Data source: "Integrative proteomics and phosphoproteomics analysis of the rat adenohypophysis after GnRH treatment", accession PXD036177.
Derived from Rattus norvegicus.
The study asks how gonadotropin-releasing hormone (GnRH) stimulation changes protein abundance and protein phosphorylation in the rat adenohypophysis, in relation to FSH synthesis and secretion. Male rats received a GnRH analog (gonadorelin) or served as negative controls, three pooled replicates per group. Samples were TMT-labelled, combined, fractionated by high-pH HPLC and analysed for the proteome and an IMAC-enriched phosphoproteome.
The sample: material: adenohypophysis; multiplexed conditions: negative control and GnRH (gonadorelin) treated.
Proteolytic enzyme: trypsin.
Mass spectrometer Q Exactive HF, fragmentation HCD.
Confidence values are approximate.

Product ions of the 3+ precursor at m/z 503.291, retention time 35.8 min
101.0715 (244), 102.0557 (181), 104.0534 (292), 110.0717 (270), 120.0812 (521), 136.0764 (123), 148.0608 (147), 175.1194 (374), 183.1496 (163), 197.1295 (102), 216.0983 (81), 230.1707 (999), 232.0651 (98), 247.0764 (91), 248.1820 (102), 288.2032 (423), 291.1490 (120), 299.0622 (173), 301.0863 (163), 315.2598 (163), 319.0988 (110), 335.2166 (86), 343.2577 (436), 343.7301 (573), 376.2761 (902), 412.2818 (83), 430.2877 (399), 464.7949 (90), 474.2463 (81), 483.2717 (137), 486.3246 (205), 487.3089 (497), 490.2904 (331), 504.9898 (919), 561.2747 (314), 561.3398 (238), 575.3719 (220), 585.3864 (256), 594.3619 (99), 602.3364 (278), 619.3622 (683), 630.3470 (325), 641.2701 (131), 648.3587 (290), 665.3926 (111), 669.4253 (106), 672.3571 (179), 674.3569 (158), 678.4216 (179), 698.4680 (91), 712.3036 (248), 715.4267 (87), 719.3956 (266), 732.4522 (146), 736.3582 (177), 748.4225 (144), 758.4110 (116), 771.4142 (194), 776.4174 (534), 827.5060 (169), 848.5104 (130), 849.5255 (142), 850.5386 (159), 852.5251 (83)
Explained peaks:
376.2761: y1 +K[TMT6plex]
619.3622: y3 +NE
732.4522: y4 +L
343.2577: b1 +[TMT6plex]-L
430.2877: b2 +S
648.3587: b4 +MS
776.4174: b5 +Q
487.3089: y2-H2O
602.3364: y3-NH3
715.4267: y4-NH3
412.2818: b2-H2O
630.3470: b4-H2O
758.4110: b5-H2O
315.2598: a1
748.4225: a5
101.0715: Imm-Q
102.0557: Imm-E
104.0534: Imm-M
230.1707: cleaved tag
Interpretation: [TMT6plex]-LSMSQLNEK[TMT6plex]
Confidence: 99%
Modifications: a TMT 6/10/11-plex tag on the N-terminus and a TMT 6/10/11-plex tag on K9
Formula: C59[13C]8H116N14[15N]2O20S
Bond coverage: 6 of 8
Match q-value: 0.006
Species: Rattus norvegicus
Residues whose order the peaks leave open: M3-S4, N7-E8